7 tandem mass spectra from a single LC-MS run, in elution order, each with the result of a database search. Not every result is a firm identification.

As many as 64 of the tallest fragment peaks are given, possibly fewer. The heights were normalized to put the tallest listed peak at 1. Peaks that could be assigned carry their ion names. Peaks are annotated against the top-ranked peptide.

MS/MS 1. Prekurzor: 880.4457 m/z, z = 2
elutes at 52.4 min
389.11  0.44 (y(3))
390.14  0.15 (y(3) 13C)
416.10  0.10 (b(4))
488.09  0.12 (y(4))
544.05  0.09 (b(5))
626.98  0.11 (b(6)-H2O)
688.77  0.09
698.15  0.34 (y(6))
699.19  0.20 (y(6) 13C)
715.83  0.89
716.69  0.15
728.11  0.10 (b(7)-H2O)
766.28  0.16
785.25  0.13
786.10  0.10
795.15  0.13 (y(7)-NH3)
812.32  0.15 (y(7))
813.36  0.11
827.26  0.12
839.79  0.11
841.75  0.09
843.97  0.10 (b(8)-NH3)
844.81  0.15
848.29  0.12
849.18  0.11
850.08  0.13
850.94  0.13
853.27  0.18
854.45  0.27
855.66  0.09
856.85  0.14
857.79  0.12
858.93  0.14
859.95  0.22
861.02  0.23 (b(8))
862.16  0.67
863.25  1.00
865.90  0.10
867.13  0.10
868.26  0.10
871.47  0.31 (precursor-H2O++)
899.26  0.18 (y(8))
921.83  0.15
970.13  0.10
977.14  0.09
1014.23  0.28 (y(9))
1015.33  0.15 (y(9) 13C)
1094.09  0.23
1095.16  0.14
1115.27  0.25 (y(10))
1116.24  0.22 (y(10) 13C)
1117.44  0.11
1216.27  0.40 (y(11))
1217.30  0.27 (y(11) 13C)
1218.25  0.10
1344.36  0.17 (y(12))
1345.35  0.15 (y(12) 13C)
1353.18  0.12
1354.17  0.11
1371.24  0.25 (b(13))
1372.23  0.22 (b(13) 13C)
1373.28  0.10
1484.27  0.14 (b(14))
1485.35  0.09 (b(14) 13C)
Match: TAGWQTTDSNPLVIEK
Confidence in the match: 0.99
Could also be: none
Error: -1.1 ppm | Termini: one end was not made by the enzyme | Residues the ladder does not order: T1-W4, P11-L12, E15-K16

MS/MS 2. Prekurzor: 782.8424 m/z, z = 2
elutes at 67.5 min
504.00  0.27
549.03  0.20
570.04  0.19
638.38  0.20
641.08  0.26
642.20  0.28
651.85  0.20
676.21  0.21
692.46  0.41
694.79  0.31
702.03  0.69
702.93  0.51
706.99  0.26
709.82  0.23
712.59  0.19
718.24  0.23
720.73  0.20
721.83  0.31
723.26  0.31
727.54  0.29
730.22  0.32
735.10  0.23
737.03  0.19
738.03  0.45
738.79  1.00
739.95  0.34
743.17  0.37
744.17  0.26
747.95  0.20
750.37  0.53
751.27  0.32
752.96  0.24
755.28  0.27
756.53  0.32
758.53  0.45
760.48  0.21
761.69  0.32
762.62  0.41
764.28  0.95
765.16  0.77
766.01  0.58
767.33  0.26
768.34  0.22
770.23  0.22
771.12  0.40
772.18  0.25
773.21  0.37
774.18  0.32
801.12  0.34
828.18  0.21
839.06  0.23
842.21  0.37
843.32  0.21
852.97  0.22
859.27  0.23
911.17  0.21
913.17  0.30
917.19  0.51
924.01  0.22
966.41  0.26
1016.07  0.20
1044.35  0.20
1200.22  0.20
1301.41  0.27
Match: unidentified

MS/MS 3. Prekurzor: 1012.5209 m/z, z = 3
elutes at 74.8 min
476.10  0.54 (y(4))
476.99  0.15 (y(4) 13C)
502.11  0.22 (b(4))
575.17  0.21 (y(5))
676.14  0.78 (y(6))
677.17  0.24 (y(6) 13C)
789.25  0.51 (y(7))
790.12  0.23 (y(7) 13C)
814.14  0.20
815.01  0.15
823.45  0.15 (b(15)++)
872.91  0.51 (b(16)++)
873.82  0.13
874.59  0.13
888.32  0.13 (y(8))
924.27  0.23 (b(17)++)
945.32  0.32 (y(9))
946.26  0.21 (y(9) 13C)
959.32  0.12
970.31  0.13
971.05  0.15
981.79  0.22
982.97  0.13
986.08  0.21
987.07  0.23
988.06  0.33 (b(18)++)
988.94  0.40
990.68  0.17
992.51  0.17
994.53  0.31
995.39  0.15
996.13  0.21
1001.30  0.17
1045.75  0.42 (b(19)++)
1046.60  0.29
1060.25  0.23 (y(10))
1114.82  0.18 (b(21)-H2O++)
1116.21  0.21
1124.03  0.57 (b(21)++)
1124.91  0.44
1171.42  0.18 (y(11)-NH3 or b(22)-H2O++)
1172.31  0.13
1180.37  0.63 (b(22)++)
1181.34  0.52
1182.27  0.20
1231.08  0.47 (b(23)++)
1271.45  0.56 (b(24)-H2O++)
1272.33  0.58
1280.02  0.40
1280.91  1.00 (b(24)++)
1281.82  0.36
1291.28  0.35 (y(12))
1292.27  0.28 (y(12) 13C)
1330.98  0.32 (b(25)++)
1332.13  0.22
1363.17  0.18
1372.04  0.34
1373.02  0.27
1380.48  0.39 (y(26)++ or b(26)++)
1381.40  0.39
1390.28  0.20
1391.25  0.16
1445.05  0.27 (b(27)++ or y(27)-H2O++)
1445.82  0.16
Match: KFILPENANM[Oxidation]EAISAVCQDGVLTVTVEK
Confidence in the match: 0.99
Could also be: none
Error: +1.8 ppm | Residues the ladder does not order: K1-L4, P5-A15, V26-K28

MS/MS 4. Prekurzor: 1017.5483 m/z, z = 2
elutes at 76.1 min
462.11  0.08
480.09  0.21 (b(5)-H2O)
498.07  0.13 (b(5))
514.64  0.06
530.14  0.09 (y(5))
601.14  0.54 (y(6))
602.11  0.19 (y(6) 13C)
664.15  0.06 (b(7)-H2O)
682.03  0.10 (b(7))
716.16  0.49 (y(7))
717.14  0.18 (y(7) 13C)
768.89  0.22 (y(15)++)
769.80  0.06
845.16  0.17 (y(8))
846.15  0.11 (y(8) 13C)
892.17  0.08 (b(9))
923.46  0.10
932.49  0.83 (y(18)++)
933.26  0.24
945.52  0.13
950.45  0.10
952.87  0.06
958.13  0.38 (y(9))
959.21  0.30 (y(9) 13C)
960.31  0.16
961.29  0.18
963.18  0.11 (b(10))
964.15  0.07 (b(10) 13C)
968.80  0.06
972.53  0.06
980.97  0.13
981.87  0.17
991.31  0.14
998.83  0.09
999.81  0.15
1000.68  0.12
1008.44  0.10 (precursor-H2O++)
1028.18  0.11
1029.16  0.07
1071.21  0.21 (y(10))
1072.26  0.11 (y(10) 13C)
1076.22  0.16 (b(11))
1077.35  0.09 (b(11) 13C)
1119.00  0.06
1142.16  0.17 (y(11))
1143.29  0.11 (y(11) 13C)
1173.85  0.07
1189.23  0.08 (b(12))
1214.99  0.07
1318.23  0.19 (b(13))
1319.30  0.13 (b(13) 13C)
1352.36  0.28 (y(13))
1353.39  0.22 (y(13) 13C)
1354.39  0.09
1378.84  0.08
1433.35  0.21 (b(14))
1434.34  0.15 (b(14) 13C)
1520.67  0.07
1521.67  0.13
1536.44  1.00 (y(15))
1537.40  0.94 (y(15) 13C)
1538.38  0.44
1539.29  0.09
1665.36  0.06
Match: IGPTEPSPLAILEN[Deamidated]ANGLAR
Confidence in the match: 0.65
Could also be: IGPTEPSPLAILENAN[Deamidated]GLAR, probability 0.30
The peaks do not settle the modification site.

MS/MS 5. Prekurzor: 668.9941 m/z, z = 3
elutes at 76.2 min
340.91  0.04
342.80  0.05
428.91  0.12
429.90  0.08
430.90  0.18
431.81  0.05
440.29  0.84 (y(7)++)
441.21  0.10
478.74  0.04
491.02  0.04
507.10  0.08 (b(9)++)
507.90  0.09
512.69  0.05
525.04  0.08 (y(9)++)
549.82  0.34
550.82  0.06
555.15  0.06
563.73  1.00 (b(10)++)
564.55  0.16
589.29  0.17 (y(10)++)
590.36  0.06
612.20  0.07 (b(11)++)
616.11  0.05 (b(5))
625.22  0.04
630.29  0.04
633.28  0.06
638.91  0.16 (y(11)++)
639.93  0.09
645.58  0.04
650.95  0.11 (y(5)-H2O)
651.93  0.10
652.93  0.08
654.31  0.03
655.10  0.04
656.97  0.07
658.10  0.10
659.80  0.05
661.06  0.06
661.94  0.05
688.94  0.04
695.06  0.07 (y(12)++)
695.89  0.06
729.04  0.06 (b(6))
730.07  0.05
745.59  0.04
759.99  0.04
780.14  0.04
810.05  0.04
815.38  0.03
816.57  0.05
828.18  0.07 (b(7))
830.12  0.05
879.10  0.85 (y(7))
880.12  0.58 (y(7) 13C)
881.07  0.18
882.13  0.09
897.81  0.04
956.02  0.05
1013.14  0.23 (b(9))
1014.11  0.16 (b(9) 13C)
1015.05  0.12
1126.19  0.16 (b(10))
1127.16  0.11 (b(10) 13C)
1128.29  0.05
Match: N[Deamidated]GEWQIVQGLPIDEYSR
Confidence in the match: 0.75
Could also be: NGEWQ[Deamidated]IVQGLPIDEYSR, probability 0.10
The peaks do not settle the modification site.

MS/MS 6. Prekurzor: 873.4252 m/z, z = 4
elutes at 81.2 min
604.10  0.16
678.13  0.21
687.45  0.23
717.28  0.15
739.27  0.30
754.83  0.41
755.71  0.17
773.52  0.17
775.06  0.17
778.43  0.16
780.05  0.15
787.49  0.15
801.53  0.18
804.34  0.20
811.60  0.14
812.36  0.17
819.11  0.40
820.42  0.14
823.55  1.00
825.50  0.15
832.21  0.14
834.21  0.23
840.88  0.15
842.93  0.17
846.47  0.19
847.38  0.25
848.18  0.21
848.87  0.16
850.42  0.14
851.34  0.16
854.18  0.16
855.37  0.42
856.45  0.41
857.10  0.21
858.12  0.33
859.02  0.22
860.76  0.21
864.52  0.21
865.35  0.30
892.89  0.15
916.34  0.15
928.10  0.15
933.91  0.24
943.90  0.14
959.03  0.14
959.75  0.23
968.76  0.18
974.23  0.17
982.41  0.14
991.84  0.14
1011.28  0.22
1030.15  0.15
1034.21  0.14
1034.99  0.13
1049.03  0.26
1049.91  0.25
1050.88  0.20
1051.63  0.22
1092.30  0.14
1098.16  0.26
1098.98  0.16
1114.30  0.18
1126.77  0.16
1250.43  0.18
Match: unidentified

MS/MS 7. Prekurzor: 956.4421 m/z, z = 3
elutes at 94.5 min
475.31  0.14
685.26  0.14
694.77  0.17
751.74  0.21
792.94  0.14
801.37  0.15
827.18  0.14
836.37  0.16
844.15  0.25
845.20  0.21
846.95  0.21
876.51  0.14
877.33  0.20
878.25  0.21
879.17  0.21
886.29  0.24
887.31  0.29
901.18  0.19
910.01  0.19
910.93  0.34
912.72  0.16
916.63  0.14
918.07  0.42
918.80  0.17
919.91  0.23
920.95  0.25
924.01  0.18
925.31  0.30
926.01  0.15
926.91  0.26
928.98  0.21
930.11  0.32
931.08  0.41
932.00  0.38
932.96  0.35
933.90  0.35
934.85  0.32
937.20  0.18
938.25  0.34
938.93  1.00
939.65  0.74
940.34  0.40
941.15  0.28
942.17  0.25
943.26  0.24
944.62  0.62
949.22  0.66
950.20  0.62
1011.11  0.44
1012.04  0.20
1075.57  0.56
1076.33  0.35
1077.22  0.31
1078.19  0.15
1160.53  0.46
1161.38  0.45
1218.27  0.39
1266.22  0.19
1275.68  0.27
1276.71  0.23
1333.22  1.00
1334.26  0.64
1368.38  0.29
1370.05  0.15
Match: no reliable match

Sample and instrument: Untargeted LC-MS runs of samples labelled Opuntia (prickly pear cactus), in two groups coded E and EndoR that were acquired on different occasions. Protease for the digest: trypsin. Fragmentation: CID. Expect fragment mass errors of up to 0.5 m/z.